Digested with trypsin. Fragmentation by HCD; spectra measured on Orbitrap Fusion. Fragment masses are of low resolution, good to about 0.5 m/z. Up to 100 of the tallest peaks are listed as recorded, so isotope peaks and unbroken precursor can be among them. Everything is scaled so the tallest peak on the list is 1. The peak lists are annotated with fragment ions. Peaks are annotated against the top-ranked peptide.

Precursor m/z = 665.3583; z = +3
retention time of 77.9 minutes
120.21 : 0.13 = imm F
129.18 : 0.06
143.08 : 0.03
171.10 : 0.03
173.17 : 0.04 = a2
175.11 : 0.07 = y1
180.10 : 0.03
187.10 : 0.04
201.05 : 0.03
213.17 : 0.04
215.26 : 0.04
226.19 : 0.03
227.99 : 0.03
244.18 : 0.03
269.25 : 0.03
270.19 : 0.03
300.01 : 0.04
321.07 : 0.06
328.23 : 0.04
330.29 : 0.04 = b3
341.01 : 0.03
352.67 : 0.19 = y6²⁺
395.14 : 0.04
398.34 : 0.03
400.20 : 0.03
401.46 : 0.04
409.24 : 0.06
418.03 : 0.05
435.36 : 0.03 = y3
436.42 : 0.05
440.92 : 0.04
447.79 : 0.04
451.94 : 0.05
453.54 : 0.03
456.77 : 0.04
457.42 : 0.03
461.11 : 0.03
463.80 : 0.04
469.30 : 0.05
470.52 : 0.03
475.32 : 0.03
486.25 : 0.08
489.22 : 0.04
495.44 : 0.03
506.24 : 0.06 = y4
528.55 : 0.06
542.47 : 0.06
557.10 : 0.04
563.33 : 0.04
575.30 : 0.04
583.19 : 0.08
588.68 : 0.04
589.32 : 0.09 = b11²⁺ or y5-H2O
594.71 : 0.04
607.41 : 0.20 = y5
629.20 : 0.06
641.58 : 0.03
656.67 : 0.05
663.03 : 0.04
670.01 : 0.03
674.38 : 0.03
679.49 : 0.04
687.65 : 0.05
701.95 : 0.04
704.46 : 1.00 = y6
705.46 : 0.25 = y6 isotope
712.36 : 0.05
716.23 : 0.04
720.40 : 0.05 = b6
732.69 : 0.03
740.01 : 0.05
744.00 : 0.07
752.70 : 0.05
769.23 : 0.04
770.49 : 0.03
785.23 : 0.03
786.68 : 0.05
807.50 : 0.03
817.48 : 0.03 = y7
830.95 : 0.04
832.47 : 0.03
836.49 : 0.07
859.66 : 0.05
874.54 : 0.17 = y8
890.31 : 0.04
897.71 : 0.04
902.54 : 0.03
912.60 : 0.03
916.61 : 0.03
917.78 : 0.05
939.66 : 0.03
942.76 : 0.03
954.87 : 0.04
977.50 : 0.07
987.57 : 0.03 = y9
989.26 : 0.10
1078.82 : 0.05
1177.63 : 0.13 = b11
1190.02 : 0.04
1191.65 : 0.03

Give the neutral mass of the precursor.
From (m/z − 1.00728) × 3 we get 1993.053 Da.

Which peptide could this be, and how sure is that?
LSEKDFVTSLGIPTAPYR (very high, 99%)

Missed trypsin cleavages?
1 missed, following K4.